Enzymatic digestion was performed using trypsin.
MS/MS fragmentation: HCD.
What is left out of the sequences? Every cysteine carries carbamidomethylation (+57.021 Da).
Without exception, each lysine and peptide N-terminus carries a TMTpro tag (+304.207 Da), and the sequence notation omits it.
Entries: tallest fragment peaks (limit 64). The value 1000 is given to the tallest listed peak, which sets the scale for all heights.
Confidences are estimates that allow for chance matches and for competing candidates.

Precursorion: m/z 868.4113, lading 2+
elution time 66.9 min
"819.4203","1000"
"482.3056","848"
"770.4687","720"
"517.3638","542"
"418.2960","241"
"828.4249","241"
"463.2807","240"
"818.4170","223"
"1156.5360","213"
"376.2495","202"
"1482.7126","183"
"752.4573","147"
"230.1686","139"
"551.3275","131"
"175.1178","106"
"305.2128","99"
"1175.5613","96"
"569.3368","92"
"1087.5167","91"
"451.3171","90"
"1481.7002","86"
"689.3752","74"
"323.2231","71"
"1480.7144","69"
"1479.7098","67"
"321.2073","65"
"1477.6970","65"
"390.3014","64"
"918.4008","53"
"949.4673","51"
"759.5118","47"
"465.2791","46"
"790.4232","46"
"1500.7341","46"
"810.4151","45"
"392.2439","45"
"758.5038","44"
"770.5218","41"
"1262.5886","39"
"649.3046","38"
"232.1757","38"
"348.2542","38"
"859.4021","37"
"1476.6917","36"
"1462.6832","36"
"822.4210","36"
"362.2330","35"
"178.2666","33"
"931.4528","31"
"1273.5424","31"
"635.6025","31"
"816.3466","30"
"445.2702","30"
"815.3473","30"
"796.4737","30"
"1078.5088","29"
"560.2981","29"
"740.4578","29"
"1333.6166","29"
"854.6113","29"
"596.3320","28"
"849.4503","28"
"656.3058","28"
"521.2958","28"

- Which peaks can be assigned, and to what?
  y1 +R: 175.1178
y4 +PPL: 482.3056
y5 +S[Phospho]: 649.3046
y8 +PGD: 918.4008
y11 +PEE: 1273.5424
b1 +A: 376.2495
b2 +S: 463.2807
b4 +PE: 689.3752
b5 +E: 818.4170
b8 +PGD: 1087.5167
y4-17: 465.2791
y5-98: 551.3275
y9-98: 949.4673
y10-98: 1078.5088
y11-98: 1175.5613
y12-98: 1262.5886
b2-18: 445.2702
b9-98: 1156.5360
a1: 348.2542
a5: 790.4232
precursor-98^2: 819.4203
precursor-18^2: 859.4021
cleaved tag: 305.2128

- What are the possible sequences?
  ASPEEPGDS[Phospho]PPLR [0.99]

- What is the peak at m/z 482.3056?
  The signal at m/z 482.3056 corresponds to y4, namely the last 4 residues (PPLR), charge 1+.

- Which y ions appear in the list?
  y1, y4, y5, y8 and y11.

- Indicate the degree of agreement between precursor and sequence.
  The computed m/z is 868.4148; the error is therefore -4.0 ppm.

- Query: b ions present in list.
  b1, b2, b4, b5 and b8.